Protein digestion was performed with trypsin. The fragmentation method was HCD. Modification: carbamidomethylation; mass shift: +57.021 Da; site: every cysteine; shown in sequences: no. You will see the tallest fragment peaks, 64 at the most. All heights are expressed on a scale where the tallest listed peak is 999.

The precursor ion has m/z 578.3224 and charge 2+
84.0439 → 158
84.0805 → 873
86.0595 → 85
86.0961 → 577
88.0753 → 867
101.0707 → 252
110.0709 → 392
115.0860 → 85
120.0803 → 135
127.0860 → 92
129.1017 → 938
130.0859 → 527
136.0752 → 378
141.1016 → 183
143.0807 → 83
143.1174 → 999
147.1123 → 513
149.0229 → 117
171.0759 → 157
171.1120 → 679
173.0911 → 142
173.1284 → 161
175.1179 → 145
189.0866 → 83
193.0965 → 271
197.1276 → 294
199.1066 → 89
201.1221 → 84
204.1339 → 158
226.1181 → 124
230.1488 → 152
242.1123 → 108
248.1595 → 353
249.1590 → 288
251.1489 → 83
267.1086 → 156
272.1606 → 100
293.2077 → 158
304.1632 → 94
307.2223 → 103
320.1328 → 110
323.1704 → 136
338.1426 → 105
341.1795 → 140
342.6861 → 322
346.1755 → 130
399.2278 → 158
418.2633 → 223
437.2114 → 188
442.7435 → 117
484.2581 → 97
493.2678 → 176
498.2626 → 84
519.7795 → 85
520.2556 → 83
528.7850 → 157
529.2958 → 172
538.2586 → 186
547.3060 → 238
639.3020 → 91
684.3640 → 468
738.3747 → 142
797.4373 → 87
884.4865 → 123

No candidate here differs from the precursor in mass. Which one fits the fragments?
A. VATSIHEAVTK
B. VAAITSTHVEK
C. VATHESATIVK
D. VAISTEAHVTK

A fits best.

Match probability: 0.99
Peaks accounted for: 84.0439 immonium E-H2O, 84.0805 immonium K-NH3, 86.0961 immonium L/I, 110.0709 immonium H, 129.1017 y1-H2O, 130.0859 y1-NH3, 143.1174 a2, 147.1123 y1, 171.0759 internal-TS-H2O, 171.1120 b2, 173.0911 internal-AT, 173.1284 internal-SI-CO, 189.0866 internal-TS, 201.1221 internal-SI, 230.1488 y2-H2O, 248.1595 y2, 251.1489 internal-IH, 267.1086 internal-HE, 272.1606 b3, 320.1328 internal-HEA-H2O, 338.1426 internal-HEA, 341.1795 b4-H2O, 342.6861 y6++, 399.2278 y7++, 418.2633 y4, 437.2114 internal-HEAV, 442.7435 y8++, 484.2581 y9-H2O++, 493.2678 y9++, 519.7795 y10-H2O++, 528.7850 y10++, 529.2958 y5-H2O, 547.3060 y5, 684.3640 y6, 738.3747 b7, 884.4865 y8